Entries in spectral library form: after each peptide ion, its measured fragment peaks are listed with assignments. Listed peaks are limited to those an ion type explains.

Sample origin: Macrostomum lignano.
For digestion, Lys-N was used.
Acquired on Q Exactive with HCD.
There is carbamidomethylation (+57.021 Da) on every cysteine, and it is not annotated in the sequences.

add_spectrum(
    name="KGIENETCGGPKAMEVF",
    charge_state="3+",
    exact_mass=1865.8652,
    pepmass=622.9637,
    mz=np.array([102.056, 104.053, 120.081, 127.087, 133.043, 143.118, 155.082, 166.087, 169.098, 171.113, 175.090, 186.124, 200.140, 201.124, 203.085, 226.156, 229.119, 244.093, 261.091, 265.155, 283.177, 299.208, 332.128, 428.252, 525.267, 542.294, 557.276, 636.306, 654.310, 656.346, 662.821, 671.332, 671.826, 737.347, 754.375, 772.384, 801.868, 932.413, 989.437, 1028.448, 1029.441, 1046.458]),
    intensity=np.array([5, 3, 100, 3, 3, 2, 1, 71, 1, 2, 4, 1, 1, 2, 4, 10, 1, 1, 2, 5, 1, 2, 4, 3, 1, 2, 2, 2, 2, 2, 5, 4, 8, 4, 1, 2, 4, 3, 2, 1, 1, 9]),
    assignment=["E immonium", "M immonium", "F immonium", "GP-CO internal", "C(cam) immonium", "GI-CO internal", "GP internal", "y1", "b2-NH3", "GI internal", "AM-CO internal", "b2", "KA internal", "EV-CO internal", "AM internal", "PK internal", "EV internal", "EN internal", "ME internal", "y2", "GPK internal", "b3", "AME internal", "b4", "b5-NH3", "b5", "PKAME internal", "b12(2+)", "b6-NH3", "PKAMEV internal", "b13-H2O(2+)", "b6", "b13(2+)", "b14(2+)", "b7-H2O", "b7", "b15(2+)", "b8", "b9", "b10-H2O", "b10-NH3", "b10"]
)
Reliability: 99%

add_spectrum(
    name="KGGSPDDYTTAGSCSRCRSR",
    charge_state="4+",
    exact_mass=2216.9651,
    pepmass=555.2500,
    mz=np.array([101.108, 112.088, 136.076, 145.097, 157.097, 157.109, 167.082, 169.098, 173.092, 175.108, 175.119, 185.092, 186.124, 203.103, 213.088, 262.151, 312.167, 313.151, 328.114, 329.146, 330.178, 399.518, 433.200, 452.198, 461.201, 466.883, 502.719, 525.230, 534.744, 542.259, 550.995, 551.245, 559.579, 563.255, 589.767, 590.261, 598.773, 630.273, 639.271, 640.256, 640.292, 640.786, 649.297, 657.285, 678.293, 690.815, 691.308, 697.299, 699.821, 781.352, 802.336, 820.349, 830.359, 838.867, 887.871, 896.378, 903.388, 921.398, 944.905]),
    intensity=np.array([3, 3, 100, 5, 3, 5, 3, 4, 3, 3, 10, 8, 2, 3, 7, 3, 7, 3, 13, 3, 9, 6, 15, 3, 3, 10, 3, 3, 3, 12, 5, 5, 3, 25, 4, 14, 34, 17, 6, 5, 5, 18, 42, 56, 3, 6, 10, 7, 25, 5, 3, 17, 3, 4, 3, 3, 5, 4, 3]),
    assignment=["a1", "R-NH3 immonium", "Y immonium", "TA-CO internal", "SP-CO internal", "y1-H2O", "SP-H2O internal", "b2-NH3", "TA internal", "TT-CO internal", "y1", "SP internal", "b2", "TT internal", "PD internal", "y2", "b4-H2O", "b4-NH3", "PDD internal", "b7(2+)", "b4", "y10(3+)", "y11(3+)", "b9-H2O(2+)", "b9(2+)", "y12(3+)", "b10-H2O(2+)", "b6-NH3", "y8(2+)", "b6", "prec-NH3(4+)", "prec-NH3(4+) iso1", "y14(3+)", "y9(2+)", "y10-H2O(2+)", "y10-NH3(2+)", "y10(2+)", "y16(3+)", "b7-H2O", "b7-NH3", "y11-H2O(2+)", "y11-NH3(2+)", "y11(2+)", "b7", "y18(3+)", "y12-H2O(2+)", "y12-NH3(2+)", "y19(3+)", "y12(2+)", "y13(2+)", "b8-H2O", "b8", "y14-NH3(2+)", "y14(2+)", "y15-NH3(2+)", "y15(2+)", "b9-H2O", "b9", "y16(2+)"]
)
Reliability: 99%

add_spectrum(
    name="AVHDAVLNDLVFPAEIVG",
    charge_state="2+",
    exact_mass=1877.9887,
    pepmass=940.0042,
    mz=np.array([102.056, 110.072, 120.081, 141.102, 169.097, 175.108, 185.165, 201.087, 201.124, 213.160, 215.139, 217.134, 228.135, 229.119, 243.134, 245.129, 253.094, 288.192, 298.140, 308.172, 314.171, 316.166, 328.187, 343.161, 411.224, 423.199, 442.231, 445.209, 468.234, 494.236, 510.293, 524.777, 565.309, 574.309, 585.325, 593.305, 647.844, 678.391, 706.390, 723.376, 732.395, 820.433, 918.432, 935.459, 1020.546, 1030.527, 1031.519, 1048.543, 1129.597, 1130.589, 1147.612, 1266.681, 1276.666, 1277.660, 1294.680, 1591.803]),
    intensity=np.array([3, 7, 31, 12, 40, 8, 7, 4, 2, 8, 5, 4, 2, 2, 7, 8, 3, 2, 100, 4, 2, 9, 2, 6, 38, 10, 3, 26, 8, 19, 13, 7, 5, 4, 12, 30, 2, 2, 16, 2, 6, 6, 2, 27, 5, 2, 3, 34, 4, 6, 49, 3, 2, 3, 32, 2]),
    assignment=["E immonium", "H immonium", "F immonium", "PA-CO internal", "PA internal", "y2", "VL-CO internal", "AE internal", "DL-CO internal", "VL internal", "EI-CO internal", "FP-CO internal", "LN internal", "DL internal", "EI internal", "FP internal", "HD internal", "y3", "PAE internal", "b3", "AEI internal", "FPA internal", "DLV internal", "LND internal", "PAEI internal", "b4", "VLND internal", "FPAE internal", "b9(2+)", "b5", "PAEIV internal", "b10(2+)", "b11-H2O(2+)", "b11(2+)", "y6", "b6", "b12(2+)", "a7", "b7", "b14-NH3(2+)", "y7", "b8", "b9-NH3", "b9", "a10", "b10-H2O", "b10-NH3", "b10", "b11-H2O", "b11-NH3", "b11", "a12", "b12-H2O", "b12-NH3", "b12", "b15"]
)
Reliability: 99%

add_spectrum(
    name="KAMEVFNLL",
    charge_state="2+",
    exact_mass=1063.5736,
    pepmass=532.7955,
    mz=np.array([102.055, 104.053, 120.081, 132.102, 172.145, 175.090, 182.129, 183.113, 200.140, 201.123, 203.085, 219.150, 228.135, 229.118, 245.186, 247.144, 261.091, 262.119, 313.170, 332.128, 342.203, 358.178, 360.159, 361.187, 375.203, 376.186, 431.196, 432.228, 442.212, 460.223, 474.271, 490.230, 507.229, 541.281, 559.292, 678.364, 688.350, 706.360, 792.408, 802.388, 803.377, 820.403, 905.494, 916.463, 933.487]),
    intensity=np.array([2, 3, 100, 52, 2, 2, 3, 10, 17, 3, 5, 3, 8, 2, 20, 3, 8, 30, 5, 9, 2, 2, 11, 7, 5, 2, 7, 2, 7, 13, 2, 3, 2, 12, 60, 5, 7, 30, 3, 3, 24, 39, 3, 4, 8]),
    assignment=["E immonium", "M immonium", "F immonium", "y1", "a2", "AM-CO internal", "b2-H2O", "b2-NH3", "b2", "EV-CO internal", "AM internal", "VF-CO internal", "NL internal", "EV internal", "y2", "VF internal", "ME internal", "FN internal", "b3-H2O", "AME internal", "y3-NH3", "EVF-H2O internal", "MEV internal", "VFN internal", "FNL internal", "EVF internal", "AMEV internal", "a4", "b4-H2O", "b4", "VFNL internal", "EVFN internal", "MEVF internal", "b5-H2O", "b5", "a6", "b6-H2O", "b6", "a7", "b7-H2O", "b7-NH3", "b7", "a8", "b8-NH3", "b8"]
)
Reliability: 99%

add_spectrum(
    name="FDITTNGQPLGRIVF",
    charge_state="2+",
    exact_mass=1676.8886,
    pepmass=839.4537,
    mz=np.array([101.072, 120.081, 166.087, 175.108, 183.149, 185.092, 185.165, 187.144, 197.129, 201.124, 203.103, 211.145, 213.160, 214.130, 215.139, 216.098, 229.119, 235.108, 263.103, 265.155, 273.120, 299.135, 300.131, 312.155, 317.147, 330.164, 348.192, 374.168, 376.187, 401.178, 424.267, 426.283, 459.224, 477.235, 534.341, 537.352, 560.272, 591.362, 636.420, 704.445, 749.348, 784.478, 801.500, 860.380, 912.534, 929.557, 986.580, 1083.596, 1100.622, 1184.648, 1201.670, 1285.692, 1300.668, 1302.718]),
    intensity=np.array([2, 32, 5, 3, 3, 8, 4, 4, 4, 8, 5, 2, 4, 4, 12, 5, 4, 16, 47, 6, 4, 2, 5, 7, 2, 6, 4, 4, 14, 3, 13, 3, 10, 11, 5, 5, 6, 23, 10, 4, 3, 4, 100, 2, 4, 6, 27, 4, 27, 4, 24, 4, 3, 20]),
    assignment=["Q immonium", "F immonium", "y1", "TT-CO internal", "PL-CO internal", "TT-H2O internal", "IV-CO internal", "IT-CO internal", "IT-H2O internal", "DI-CO internal", "TT internal", "PL internal", "IV internal", "GR internal", "IT internal", "TN internal", "DI internal", "a2", "b2", "y2", "TNG internal", "TTN-H2O internal", "NGQ internal", "DIT-H2O internal", "TTN internal", "DIT internal", "a3", "TTNG internal", "b3", "TNGQ internal", "PLGR internal", "GRIV internal", "b4-H2O", "b4", "y4", "PLGRI internal", "b5-H2O", "y5", "PLGRIV internal", "y6", "b7", "y7-NH3", "y7", "b8-NH3", "y8-NH3", "y8", "y9", "y10-NH3", "y10", "y11-NH3", "y11", "y12-NH3", "b12", "y12"]
)
Reliability: 99%

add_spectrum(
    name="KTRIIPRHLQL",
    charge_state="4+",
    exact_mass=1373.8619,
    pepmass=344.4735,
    mz=np.array([101.072, 110.072, 112.088, 132.102, 212.140, 241.657, 242.150, 243.134, 254.162, 298.200, 334.883, 371.242, 372.578, 391.220, 424.777, 433.291, 482.309, 492.816, 493.307, 501.820, 549.850, 558.364, 595.393, 632.365, 709.472, 848.547, 865.577]),
    intensity=np.array([37, 100, 11, 65, 7, 4, 14, 20, 8, 8, 5, 5, 11, 5, 78, 40, 9, 5, 61, 37, 10, 14, 11, 5, 5, 8, 5]),
    assignment=["Q immonium", "H immonium", "R-NH3 immonium", "y1", "b2-H2O", "b4-NH3(2+)", "y2-H2O", "y2-NH3", "PR internal", "b5-NH3(2+)", "b8(3+)", "TRI internal", "b9(3+)", "PRH internal", "b7-NH3(2+)", "b7(2+)", "b4-NH3", "b8-H2O(2+)", "b8-NH3(2+)", "b8(2+)", "b9-NH3(2+)", "b9(2+)", "b5-NH3", "PRHLQ internal", "b6", "b7-NH3", "b7"]
)
Reliability: 99%